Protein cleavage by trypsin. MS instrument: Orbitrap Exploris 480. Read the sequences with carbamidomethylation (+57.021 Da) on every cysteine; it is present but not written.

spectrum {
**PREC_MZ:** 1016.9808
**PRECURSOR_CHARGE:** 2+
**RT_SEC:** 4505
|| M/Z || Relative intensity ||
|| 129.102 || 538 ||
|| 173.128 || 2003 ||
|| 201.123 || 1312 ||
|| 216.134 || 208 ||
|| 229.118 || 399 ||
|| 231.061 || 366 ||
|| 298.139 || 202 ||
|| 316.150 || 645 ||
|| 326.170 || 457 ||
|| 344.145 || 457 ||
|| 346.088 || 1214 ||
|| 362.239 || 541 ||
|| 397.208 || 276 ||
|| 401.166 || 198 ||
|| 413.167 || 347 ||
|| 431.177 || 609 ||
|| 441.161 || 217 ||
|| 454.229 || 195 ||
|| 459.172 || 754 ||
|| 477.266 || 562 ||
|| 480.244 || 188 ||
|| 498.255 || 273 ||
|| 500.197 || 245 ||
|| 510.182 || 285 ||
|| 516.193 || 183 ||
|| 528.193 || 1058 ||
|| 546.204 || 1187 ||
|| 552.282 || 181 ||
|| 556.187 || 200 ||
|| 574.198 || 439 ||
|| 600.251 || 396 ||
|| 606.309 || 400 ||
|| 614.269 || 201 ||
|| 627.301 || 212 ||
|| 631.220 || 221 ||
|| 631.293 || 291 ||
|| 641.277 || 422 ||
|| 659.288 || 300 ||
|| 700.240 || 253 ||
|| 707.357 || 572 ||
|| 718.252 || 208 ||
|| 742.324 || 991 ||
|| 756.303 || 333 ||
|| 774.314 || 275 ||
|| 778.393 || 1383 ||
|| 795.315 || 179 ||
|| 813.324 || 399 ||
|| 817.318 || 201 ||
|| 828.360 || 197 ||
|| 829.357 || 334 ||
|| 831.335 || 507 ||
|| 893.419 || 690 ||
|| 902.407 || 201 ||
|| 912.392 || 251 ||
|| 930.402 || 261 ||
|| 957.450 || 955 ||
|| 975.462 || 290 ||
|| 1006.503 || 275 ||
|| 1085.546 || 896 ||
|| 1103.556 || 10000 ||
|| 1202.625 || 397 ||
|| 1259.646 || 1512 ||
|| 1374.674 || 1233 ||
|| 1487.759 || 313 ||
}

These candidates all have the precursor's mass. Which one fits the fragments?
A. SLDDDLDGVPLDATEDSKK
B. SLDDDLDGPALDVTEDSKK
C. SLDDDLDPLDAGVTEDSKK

The answer is A, SLDDDLDGVPLDATEDSKK.

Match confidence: 99%
Fragment annotation:
362.239,y3 +SKK
477.266,y4 +D
606.309,y5 +E
707.357,y6 +T
778.393,y7 +A
893.419,y8 +D
1006.503,y9 +L
1103.556,y10 +P
552.282,y10^2+
1202.625,y11 +V
1259.646,y12 +G
1374.674,y13 +D
1487.759,y14 +L
201.123,b2 +SL
316.150,b3 +D
431.177,b4 +D
546.204,b5 +D
659.288,b6 +L
774.314,b7 +D
831.335,b8 +G
930.402,b9 +V
129.102,y1-H2O
1085.546,y10-H2O
298.139,b3-H2O
413.167,b4-H2O
528.193,b5-H2O
641.277,b6-H2O
756.303,b7-H2O
813.324,b8-H2O
912.392,b9-H2O
173.128,a2
631.293,a6
902.407,a9
216.134,internal-SK
229.118,internal-LD
231.061,internal-DD
326.170,internal-PLD
344.145,internal-LDD
346.088,internal-DDD
397.208,internal-PLDA
401.166,internal-DLDG
459.172,internal-LDDD
498.255,internal-PLDAT
627.301,internal-PLDATE